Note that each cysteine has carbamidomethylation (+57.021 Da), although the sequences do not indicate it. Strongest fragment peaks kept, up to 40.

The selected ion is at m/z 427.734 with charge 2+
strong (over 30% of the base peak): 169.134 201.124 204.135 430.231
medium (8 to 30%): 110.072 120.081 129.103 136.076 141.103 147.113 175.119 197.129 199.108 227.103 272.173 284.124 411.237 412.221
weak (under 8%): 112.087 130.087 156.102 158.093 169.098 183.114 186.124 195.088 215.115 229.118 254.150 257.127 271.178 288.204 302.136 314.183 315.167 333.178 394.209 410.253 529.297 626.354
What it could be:
1. DIPVPEGK (prob. 99%)
Modified residues: none | Chemical formula: C38H63N9O13 | Calculated monoisotopic mass: 853.4545 Da | Matched intensity: 73% | Bond coverage: 6 of 7 | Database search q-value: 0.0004 | Precursor neutral mass: 853.453 Da | Order not fixed by the main ion series: D1-I2
Assignments: {"430.231": "y4", "201.124": "a2", "169.134": "internal-PV-CO", "204.135": "y2", "129.103": "y1-H2O", "197.129": "internal-PV", "227.103": "internal-PE", "284.124": "internal-PEG", "412.221": "y4-H2O", "147.113": "y1", "199.108": "internal-PE-CO", "626.354": "y6", "315.167": "y3-H2O", "130.087": "y1-NH3", "333.178": "y3", "529.297": "y5", "186.124": "y2-H2O", "229.118": "b2"}

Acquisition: Sample from Neurospora crassa. Sample conditions: strain: FGSC 2489; genotype: wild type; medium: Vogel's salts, pre-grown on 2% sucrose; treatment: cellobiose; dose: 0.5%; time: 2 minute. The protein sample was treated with trypsin for digestion. MS instrument: Q Exactive.